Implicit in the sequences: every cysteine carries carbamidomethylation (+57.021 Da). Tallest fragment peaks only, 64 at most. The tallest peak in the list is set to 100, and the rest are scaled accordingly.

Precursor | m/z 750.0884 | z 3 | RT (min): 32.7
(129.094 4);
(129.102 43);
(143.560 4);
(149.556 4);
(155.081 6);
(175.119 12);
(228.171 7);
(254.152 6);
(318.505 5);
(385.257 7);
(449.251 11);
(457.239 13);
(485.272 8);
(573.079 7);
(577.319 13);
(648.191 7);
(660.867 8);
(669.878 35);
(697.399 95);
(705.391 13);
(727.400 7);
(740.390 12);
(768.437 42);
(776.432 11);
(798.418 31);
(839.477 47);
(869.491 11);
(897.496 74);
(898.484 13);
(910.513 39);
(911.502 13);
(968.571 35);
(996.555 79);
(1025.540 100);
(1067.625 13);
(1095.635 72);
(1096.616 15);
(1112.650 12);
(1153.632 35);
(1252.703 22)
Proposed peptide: GTVARGAGAGVVVKDAAAPSQPLR (prob. 90%)
Chemical formula: C96H166N32O30; Calculated mass: 2247.2448 Da; Share of listed intensity explained: 81%; Bond coverage: 11 of 23; Species: Homo sapiens; Measured neutral mass: 2247.243 Da
Ions assigned: {"175.119": "y1", "228.171": "int VK", "385.257": "y3", "449.251": "b11^2", "577.319": "y11^2", "660.867": "b15-H2O^2", "669.878": "b15^2", "697.399": "y6", "705.391": "b16^2", "768.437": "y7", "776.432": "b18^2", "798.418": "b10", "839.477": "y8", "869.491": "a11", "897.496": "b11", "910.513": "y9", "968.571": "a12", "996.555": "b12", "1025.540": "y10", "1095.635": "b13", "1153.632": "y11", "1252.703": "y12"}

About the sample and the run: The analysed material came from Homo sapiens. The proteins underwent trypsin digestion. Fragmentation | HCD.